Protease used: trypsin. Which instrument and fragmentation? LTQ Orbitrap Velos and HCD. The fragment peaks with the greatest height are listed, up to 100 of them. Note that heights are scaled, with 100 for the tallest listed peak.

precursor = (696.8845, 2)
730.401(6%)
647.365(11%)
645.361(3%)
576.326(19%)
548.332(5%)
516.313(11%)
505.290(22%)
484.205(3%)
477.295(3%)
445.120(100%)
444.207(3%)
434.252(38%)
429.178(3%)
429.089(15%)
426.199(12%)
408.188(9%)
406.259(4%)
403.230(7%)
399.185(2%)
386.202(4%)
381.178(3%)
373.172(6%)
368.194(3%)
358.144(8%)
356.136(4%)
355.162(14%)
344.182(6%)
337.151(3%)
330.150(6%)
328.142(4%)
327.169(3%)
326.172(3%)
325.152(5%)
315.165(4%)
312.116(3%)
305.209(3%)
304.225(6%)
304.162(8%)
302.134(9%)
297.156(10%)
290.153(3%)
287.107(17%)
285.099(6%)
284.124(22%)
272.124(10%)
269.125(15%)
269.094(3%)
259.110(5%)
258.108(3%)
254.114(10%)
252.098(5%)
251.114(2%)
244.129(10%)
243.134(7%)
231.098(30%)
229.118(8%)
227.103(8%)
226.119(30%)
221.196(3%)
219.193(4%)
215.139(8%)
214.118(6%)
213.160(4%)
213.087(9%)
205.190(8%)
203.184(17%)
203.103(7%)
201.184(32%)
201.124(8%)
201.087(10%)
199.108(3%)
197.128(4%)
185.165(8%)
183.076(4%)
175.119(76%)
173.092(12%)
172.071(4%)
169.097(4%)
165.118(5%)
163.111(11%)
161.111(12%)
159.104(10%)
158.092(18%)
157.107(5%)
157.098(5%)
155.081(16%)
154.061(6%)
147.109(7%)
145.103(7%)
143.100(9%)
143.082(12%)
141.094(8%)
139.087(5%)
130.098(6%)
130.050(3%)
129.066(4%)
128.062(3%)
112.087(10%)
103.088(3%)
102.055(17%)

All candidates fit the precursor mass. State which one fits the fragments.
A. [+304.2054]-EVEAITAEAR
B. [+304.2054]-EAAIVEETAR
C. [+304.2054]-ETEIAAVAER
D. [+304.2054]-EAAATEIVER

D, namely [+304.2054]-EAAATEIVER.

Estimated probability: 99%
What each peak is:
- 102.06: immonium E
- 112.09: immonium R-17
- 157.11: y1-18
- 158.09: y1-17
- 175.12: y1
- 214.12: int AAA
- 226.12: int AAT-18
- 244.13: int AAT
- 284.12: int ATE-18
- 302.13: int ATE
- 304.16: y2
- 305.21: whole tag
- 315.17: int AAAT
- 326.17: int TEI-18
- 344.18: int TEI
- 373.17: int AATE
- 386.20: y3-17
- 403.23: y3
- 406.26: a1
- 434.25: b1
- 477.30: a2
- 505.29: b2
- 516.31: y4
- 548.33: a3
- 576.33: b3
- 645.36: y5
- 647.37: b4
- 730.40: b5-18